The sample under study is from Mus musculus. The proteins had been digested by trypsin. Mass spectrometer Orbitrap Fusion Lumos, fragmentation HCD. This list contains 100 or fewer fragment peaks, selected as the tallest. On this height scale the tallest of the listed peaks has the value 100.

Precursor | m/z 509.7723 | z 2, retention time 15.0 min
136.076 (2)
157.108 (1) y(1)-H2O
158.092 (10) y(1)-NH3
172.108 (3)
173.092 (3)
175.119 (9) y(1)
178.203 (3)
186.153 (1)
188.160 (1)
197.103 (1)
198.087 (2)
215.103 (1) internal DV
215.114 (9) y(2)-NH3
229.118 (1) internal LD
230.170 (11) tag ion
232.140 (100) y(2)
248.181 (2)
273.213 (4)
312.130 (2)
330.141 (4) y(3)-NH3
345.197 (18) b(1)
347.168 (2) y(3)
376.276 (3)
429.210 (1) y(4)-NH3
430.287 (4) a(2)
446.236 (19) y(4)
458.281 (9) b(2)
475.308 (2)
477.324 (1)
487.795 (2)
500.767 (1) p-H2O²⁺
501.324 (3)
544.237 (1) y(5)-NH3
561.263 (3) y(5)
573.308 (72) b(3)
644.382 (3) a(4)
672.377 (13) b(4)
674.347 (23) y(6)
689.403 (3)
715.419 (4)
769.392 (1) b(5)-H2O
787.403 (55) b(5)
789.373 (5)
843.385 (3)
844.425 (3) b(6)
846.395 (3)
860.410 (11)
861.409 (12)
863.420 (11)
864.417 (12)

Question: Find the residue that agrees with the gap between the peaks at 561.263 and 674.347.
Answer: Spacing 113.084 -> leucine or isoleucine (L/I), residue mass 113.084.

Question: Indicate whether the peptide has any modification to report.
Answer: Yes, specifically a TMT 6/10/11-plex tag on the N-terminus.

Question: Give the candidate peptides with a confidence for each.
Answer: (+229.16)-DLDVDGR (secure, 99%)

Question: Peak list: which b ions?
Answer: b1, b2, b3, b4, b5 and b6.

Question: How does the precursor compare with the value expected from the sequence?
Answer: Since the calculated m/z is 509.7720, the error works out to +0.7 ppm.